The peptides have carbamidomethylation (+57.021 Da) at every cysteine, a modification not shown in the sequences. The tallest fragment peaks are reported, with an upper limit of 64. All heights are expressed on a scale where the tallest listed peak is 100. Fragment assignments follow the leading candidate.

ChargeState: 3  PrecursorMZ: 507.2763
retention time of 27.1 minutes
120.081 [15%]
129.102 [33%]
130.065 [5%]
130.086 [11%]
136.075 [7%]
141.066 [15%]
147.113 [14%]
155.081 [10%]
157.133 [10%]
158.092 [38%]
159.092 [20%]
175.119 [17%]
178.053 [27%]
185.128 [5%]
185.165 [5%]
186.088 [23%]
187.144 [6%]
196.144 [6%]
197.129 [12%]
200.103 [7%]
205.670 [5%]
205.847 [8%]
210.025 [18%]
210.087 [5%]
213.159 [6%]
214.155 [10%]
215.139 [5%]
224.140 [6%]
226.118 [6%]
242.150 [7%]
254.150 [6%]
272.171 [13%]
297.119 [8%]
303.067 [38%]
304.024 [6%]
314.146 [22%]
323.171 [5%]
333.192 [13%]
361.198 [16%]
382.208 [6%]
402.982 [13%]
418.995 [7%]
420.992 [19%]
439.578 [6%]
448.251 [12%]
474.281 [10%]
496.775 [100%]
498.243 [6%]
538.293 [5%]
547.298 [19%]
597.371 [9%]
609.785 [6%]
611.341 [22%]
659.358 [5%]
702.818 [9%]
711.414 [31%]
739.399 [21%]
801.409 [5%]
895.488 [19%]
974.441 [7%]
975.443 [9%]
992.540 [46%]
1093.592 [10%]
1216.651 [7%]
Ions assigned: int. PG (155.081), a2 (158.092), imm(W) (159.092), y1 (175.119), b2 (186.088), int. IT-CO (187.144), int. IT-H2O (197.129), int. AQ (200.103), int. QI-CO (214.155), int. IT (215.139), int. QI (242.150), int. PGV (254.150), b3-NH3 (297.119), b3 (314.146), y2 (361.198), int. PGVQ (382.208), y7^2+ (448.251), y3 (474.281), y8^2+ (496.775), y9-H2O^2+ (538.293), y9^2+ (547.298), y4 (611.341), y11-NH3^2+ (659.358), y5 (739.399), y7 (895.488), y8 (992.540), y9 (1093.592)
Best match: NAQITPGVQHLWR
Certainty: high
Lower-ranked matches: none close
Mods: none
Chemical formula: C68H106N22O18
Monoisotopic mass: 1518.8055 Da
Precursor error: +1.0 ppm
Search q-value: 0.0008
Protein: NACHT, LRR and PYD domains-containing protein 5 (NLRP5, P59047)
Protein's organism: Homo sapiens
Order not shown by the fragments: N1-A2, G7-V8

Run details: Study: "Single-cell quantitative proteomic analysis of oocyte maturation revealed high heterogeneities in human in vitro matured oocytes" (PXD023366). Species of origin: Homo sapiens. The sample was digested using trypsin. The mass spectrometer used was Q Exactive HF, with HCD as the fragmentation method.